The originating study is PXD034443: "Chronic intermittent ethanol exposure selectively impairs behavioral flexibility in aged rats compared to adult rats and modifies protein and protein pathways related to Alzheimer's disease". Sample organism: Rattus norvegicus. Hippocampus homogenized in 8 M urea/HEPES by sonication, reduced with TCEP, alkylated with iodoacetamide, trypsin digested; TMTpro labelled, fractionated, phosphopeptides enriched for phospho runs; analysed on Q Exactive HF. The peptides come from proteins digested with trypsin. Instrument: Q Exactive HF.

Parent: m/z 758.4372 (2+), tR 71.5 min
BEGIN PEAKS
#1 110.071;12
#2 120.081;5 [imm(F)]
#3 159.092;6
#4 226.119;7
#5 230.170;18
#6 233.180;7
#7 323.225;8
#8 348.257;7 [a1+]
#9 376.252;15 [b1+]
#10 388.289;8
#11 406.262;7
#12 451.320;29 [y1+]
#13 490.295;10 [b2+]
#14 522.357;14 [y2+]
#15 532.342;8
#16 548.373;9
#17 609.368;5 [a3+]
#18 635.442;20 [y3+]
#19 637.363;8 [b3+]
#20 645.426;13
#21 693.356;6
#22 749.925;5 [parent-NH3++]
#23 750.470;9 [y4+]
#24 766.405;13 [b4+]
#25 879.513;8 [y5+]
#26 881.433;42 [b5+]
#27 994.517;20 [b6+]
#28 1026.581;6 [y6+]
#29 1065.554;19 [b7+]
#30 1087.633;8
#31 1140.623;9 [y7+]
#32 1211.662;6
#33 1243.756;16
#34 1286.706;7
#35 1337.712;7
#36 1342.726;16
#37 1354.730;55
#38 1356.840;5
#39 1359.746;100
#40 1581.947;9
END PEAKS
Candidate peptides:
* [TMTpro]-ANFEN[Deamidated]LAK[TMTpro] [0.99]
Matched intensity: 42% | Bond coverage: 7 of 7 | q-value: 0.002 | Protein: Src substrate cortactin (Cttn, Q66HL2) | Species: Rattus norvegicus | Stretches of unproven order: none